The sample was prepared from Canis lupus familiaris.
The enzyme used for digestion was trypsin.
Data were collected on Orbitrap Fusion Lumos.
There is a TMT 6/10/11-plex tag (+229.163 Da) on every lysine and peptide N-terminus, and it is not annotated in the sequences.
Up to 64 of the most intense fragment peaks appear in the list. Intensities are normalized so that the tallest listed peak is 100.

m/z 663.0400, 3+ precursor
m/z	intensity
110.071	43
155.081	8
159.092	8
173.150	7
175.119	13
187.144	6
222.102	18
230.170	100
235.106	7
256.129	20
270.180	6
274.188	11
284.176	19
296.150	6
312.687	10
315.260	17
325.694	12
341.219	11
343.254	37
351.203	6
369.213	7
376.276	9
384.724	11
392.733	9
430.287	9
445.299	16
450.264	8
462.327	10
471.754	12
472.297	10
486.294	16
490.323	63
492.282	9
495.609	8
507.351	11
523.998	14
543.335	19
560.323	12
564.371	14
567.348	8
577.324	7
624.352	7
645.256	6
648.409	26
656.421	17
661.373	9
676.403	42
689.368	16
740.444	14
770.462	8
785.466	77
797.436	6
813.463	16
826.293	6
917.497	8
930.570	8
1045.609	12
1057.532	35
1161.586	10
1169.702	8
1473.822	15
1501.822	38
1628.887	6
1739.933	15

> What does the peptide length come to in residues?
It has 13 residues.

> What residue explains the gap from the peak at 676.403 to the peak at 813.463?
Here the gap is 137.060, a match for histidine (H) with its residue mass of 137.059.

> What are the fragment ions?
486.294 y5; 1045.609 y8; 343.254 b1; 490.323 b2; 676.403 b3; 813.463 b4; 471.754 b5^2; 1057.532 b6; 1501.822 b8; 315.260 a1; 462.327 a2; 648.409 a3; 785.466 a4; 1473.822 a8; 256.129 internal PGT; 369.213 internal PGTL; 560.323 internal DSK; 689.368 internal EDSK; 110.071 H immonium; 159.092 W immonium; 230.170 cleaved tag

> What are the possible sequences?
LFWHEDSKPGTLV
How sure: near certain